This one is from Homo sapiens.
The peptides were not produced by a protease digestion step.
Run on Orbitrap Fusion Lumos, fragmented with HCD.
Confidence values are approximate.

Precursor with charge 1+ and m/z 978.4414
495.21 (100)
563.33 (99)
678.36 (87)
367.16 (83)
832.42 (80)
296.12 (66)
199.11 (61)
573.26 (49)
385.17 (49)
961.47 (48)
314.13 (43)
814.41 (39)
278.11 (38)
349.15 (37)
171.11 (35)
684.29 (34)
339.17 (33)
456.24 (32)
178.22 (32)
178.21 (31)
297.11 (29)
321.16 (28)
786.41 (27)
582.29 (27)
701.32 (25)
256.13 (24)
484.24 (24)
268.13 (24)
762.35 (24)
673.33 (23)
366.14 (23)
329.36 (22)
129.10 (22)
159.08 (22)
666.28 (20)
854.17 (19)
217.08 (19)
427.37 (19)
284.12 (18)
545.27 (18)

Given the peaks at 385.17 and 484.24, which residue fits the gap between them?
The step is 99.07; valine (V) has residue mass 99.07 and matches it.

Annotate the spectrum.
495.21 y4 | 367.16 b4-H2O | 199.11 a2 | 385.17 b4 | 314.13 b3 | 456.24 a5 | 297.11 y2 | 256.13 internal-PSA | 484.24 b5

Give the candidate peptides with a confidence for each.
EPSAVPTDY
Certainty: very strong

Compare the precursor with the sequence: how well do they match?
The error is -0.1 ppm relative to the theoretical m/z of 978.4415.

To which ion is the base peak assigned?
m/z 495.21 = y4; the last 4 residues (PTDY), charge 1+.

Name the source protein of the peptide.
Protein SON (SON, P18583), residues 1222 to 1230.